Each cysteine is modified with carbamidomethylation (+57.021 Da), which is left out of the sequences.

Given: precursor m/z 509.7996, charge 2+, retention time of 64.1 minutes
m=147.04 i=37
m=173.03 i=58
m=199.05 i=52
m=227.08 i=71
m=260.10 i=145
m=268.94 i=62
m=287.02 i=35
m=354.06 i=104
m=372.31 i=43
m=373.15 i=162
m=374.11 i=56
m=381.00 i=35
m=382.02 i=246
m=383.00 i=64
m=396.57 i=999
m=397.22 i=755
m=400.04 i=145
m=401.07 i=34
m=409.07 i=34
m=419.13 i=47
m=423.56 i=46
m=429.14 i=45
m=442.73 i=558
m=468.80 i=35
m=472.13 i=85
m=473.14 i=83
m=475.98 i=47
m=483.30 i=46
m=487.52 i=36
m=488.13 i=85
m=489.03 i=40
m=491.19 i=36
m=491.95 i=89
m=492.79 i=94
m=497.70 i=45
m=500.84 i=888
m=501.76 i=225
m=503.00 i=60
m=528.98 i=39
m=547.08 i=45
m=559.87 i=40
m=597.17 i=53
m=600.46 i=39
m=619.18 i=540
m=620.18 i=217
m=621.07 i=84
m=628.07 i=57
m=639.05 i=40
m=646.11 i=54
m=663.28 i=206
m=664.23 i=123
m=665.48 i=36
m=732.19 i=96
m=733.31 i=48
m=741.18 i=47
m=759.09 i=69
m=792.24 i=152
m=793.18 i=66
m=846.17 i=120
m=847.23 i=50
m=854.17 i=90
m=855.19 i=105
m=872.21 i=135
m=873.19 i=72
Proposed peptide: GDGGLFVLIK, 99%
Modifications: none; Mass error: -1.2 ppm; Matched intensity: 44%; Backbone bonds with an ion: 7 of 9; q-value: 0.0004
Assigned peaks:
m=147.04 i=37 y(1)
m=173.03 i=58 b(2)
m=199.05 i=52 ?
m=227.08 i=71 ?
m=260.10 i=145 y(2)
m=268.94 i=62 b(4)-H2O
m=287.02 i=35 b(4)
m=354.06 i=104 ?
m=372.31 i=43 ?
m=373.15 i=162 y(3)
m=374.11 i=56 y(3) M+1
m=381.00 i=35 ?
m=382.02 i=246 b(5)-H2O
m=383.00 i=64 b(5)-H2O M+1
m=396.57 i=999 ?
m=397.22 i=755 ?
m=400.04 i=145 b(5)
m=401.07 i=34 b(5) M+1
m=409.07 i=34 ?
m=419.13 i=47 ?
m=423.56 i=46 ?
m=429.14 i=45 ?
m=442.73 i=558 ?
m=468.80 i=35 ?
m=472.13 i=85 y(4)
m=473.14 i=83 ?
m=475.98 i=47 ?
m=483.30 i=46 ?
m=487.52 i=36 ?
m=488.13 i=85 ?
m=489.03 i=40 ?
m=491.19 i=36 ?
m=491.95 i=89 ?
m=492.79 i=94 ?
m=497.70 i=45 ?
m=500.84 i=888 precursor-H2O²⁺
m=501.76 i=225 ?
m=503.00 i=60 ?
m=528.98 i=39 b(6)-H2O
m=547.08 i=45 b(6)
m=559.87 i=40 ?
m=597.17 i=53 ?
m=600.46 i=39 ?
m=619.18 i=540 y(5)
m=620.18 i=217 y(5) M+1
m=621.07 i=84 ?
m=628.07 i=57 b(7)-H2O
m=639.05 i=40 ?
m=646.11 i=54 b(7)
m=663.28 i=206 ?
m=664.23 i=123 ?
m=665.48 i=36 ?
m=732.19 i=96 y(6)
m=733.31 i=48 y(6) M+1
m=741.18 i=47 b(8)-H2O
m=759.09 i=69 b(8)
m=792.24 i=152 ?
m=793.18 i=66 ?
m=846.17 i=120 y(8)
m=847.23 i=50 y(8) M+1
m=854.17 i=90 b(9)-H2O
m=855.19 i=105 ?
m=872.21 i=135 b(9)
m=873.19 i=72 b(9) M+1

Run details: The peptides result from digestion with trypsin. Ion dissociation was performed by CID. Fragment tolerance: 0.5 m/z.